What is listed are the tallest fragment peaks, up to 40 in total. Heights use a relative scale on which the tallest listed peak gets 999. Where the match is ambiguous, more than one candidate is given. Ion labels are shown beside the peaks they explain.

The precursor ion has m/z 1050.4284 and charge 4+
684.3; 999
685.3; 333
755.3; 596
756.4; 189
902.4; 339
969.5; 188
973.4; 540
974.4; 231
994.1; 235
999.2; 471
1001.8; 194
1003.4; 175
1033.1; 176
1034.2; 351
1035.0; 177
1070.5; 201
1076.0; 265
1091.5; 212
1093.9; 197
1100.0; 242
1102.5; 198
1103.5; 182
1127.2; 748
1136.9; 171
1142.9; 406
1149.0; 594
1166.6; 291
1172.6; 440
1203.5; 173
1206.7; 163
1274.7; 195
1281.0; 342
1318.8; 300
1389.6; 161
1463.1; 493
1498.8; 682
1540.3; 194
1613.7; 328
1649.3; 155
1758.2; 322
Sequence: unidentified
Observed mass: 4197.684 Da

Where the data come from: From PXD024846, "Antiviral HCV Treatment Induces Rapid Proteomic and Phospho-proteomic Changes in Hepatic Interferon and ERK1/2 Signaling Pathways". Sample origin: Homo sapiens. The instrument was Orbitrap Fusion. Fragment tolerance: 0.5 m/z.